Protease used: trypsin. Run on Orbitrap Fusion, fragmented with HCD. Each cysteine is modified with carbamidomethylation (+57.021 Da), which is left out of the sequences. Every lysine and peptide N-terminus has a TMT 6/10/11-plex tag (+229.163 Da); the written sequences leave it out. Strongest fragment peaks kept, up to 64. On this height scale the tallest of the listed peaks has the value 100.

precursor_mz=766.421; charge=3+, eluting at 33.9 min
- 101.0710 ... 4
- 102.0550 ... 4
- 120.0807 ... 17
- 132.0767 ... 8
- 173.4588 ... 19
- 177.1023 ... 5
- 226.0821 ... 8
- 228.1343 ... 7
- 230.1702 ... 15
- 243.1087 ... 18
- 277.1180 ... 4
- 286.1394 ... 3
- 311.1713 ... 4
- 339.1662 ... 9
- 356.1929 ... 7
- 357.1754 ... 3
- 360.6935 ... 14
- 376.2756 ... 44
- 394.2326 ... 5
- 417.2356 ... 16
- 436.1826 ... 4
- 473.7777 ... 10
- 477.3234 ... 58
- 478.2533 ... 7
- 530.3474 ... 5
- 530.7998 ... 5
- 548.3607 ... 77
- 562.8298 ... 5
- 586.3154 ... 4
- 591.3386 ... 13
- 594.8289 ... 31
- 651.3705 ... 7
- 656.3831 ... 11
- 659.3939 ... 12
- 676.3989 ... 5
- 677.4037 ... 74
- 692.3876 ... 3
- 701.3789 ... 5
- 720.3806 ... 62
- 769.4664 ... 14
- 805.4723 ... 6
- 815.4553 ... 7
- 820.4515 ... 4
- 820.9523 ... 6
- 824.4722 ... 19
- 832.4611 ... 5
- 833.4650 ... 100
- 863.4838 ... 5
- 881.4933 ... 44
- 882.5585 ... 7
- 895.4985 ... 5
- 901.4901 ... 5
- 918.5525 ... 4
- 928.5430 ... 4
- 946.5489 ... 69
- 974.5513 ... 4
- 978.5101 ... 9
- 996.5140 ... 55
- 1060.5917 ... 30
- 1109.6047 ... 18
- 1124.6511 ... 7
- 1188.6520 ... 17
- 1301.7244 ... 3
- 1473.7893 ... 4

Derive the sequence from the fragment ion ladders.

The precursor appears at m/z 766.421 with charge 3+; its neutral mass is 2296.241 Da.

y-ion ladder, read starting at the C-terminus, from H2O plus a proton (19.018):
y1 376.2756: +357.2578 = K(+229.16)
y2 477.3234: +101.0478 = T
y3 548.3607: +71.0373 = A
y4 677.4037: +129.0430 = E
y5 824.4722: +147.0685 = F
y6 881.4933: +57.0211 = G
y7 996.5140: +115.0207 = D
y8 1109.6047: +113.0907 = L/I
Gap between the last y ion and the whole peptide (MH+): 1187.64 = a gap that this step does not resolve

b ions: N-terminus first, starting mass one proton (1.007):
b2 478.2533: +477.2460 = a mass that would fit M(+15.99) + T, after taking off the terminal +229.16
b3 591.3386: +113.0853 = L/I
b4 720.3806: +129.0420 = E
b5 833.4650: +113.0844 = L/I
b6 946.5489: +113.0839 = L/I
b7 1060.5917: +114.0428 = N
b8 1188.6520: +128.0603 = Q
b9 1301.7244: +113.0724 = L/I
b11 1473.7893: +172.0649 = a mass that would fit A + T, or D + G

The steps fix {477.2460}LELLNQLDGFEATK, where a mass stands for residues that they leave open. L stands for leucine or isoleucine, which have the same mass.

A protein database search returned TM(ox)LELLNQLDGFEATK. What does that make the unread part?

477.2460 Da is (tmt)-TM(ox), whose residues add up to 477.246.
Calculated mass 2296.239 Da; observed 2296.241 Da.

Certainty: secure
Fragment assignments: immonium Q (101.07); immonium E (102.06); immonium F (120.08); internal LN (228.13); tag ion (230.17); internal NQ (243.11); internal FE (277.12); internal LDG (286.14); internal LNQ (356.19); internal QLD (357.18); y1 (376.28); y2 (477.32); b2 (478.25); y3-H2O (530.35); y3 (548.36); b3 (591.34); b4-CH4SO (656.38); y4-H2O (659.39); y4 (677.40); a4 (692.39); b4 (720.38); b5-CH4SO (769.47); a5 (805.47); b5-H2O (815.46); y5 (824.47); b5 (833.47); y6-H2O (863.48); y6 (881.49); a6 (918.55); b6-H2O (928.54); b6 (946.55); y7-H2O (978.51); y7 (996.51); b7 (1060.59); y8 (1109.60); b8-CH4SO (1124.65); b8 (1188.65); b9 (1301.72); b11 (1473.79)